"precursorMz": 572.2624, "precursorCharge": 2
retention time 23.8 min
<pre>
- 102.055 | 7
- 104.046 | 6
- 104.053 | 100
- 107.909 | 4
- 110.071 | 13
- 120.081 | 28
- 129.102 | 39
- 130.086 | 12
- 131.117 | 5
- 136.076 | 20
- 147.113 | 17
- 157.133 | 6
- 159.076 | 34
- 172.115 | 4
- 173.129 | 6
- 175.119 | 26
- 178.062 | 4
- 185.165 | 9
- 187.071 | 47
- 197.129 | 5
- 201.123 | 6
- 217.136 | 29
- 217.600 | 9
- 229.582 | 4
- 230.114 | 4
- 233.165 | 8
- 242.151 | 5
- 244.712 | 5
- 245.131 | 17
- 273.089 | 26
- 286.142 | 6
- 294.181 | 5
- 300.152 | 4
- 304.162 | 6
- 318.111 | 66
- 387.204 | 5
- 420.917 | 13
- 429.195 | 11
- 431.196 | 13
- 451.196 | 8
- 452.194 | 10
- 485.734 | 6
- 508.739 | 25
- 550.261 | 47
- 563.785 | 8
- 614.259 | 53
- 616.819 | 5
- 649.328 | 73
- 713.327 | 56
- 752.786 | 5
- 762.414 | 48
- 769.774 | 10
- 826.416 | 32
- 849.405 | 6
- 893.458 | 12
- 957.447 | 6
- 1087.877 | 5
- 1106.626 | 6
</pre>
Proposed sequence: DAMLVYM(ox)ER (99%)
PTMs: oxidation on M7 | Chemical formula: C48H78N12O16S2 | Calculated monoisotopic mass: 1142.5100 Da | Mass error: +0.2 ppm | Share of listed intensity explained: 66% | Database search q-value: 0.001 | Protein match: Sorting nexin/Vps5-like C-terminal domain-containing protein (H312_02974, A0A059EY26) | Taxon: Anncaliia algerae | Measured neutral mass: 1142.510 Da | Order not fixed by the main ion series: D1-A2
Labelled peaks:
<pre>
- 102.055 | 7 imm E
- 104.046 | 6 unassigned
- 104.053 | 100 imm M
- 107.909 | 4 unassigned
- 110.071 | 13 unassigned
- 120.081 | 28 unassigned
- 129.102 | 39 unassigned
- 130.086 | 12 unassigned
- 131.117 | 5 unassigned
- 136.076 | 20 imm Y
- 147.113 | 17 unassigned
- 157.133 | 6 unassigned
- 159.076 | 34 a2
- 172.115 | 4 unassigned
- 173.129 | 6 unassigned
- 175.119 | 26 y1
- 178.062 | 4 unassigned
- 185.165 | 9 unassigned
- 187.071 | 47 b2
- 197.129 | 5 unassigned
- 201.123 | 6 unassigned
- 217.136 | 29 int(ML-CO)
- 217.600 | 9 unassigned
- 229.582 | 4 unassigned
- 230.114 | 4 unassigned
- 233.165 | 8 unassigned
- 242.151 | 5 unassigned
- 244.712 | 5 unassigned
- 245.131 | 17 int(ML)
- 273.089 | 26 unassigned
- 286.142 | 6 unassigned
- 294.181 | 5 unassigned
- 300.152 | 4 unassigned
- 304.162 | 6 y2
- 318.111 | 66 b3
- 387.204 | 5 unassigned
- 420.917 | 13 unassigned
- 429.195 | 11 unassigned
- 431.196 | 13 b4
- 451.196 | 8 y3
- 452.194 | 10 unassigned
- 485.734 | 6 unassigned
- 508.739 | 25 unassigned
- 550.261 | 47 y4-CH4SO
- 563.785 | 8 unassigned
- 614.259 | 53 y4
- 616.819 | 5 unassigned
- 649.328 | 73 y5-CH4SO
- 713.327 | 56 y5
- 752.786 | 5 unassigned
- 762.414 | 48 y6-CH4SO
- 769.774 | 10 unassigned
- 826.416 | 32 y6
- 849.405 | 6 unassigned
- 893.458 | 12 y7-CH4SO
- 957.447 | 6 y7
- 1087.877 | 5 unassigned
- 1106.626 | 6 unassigned
</pre>

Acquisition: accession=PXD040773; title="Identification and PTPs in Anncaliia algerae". The sample was prepared from Anncaliia algerae. Experimental condition: material: purified polar tubes from germinated spores; extract: 2.5% SDS extract. Enzyme used for proteolysis: trypsin. Fragmentation by HCD; spectra measured on Q Exactive HF.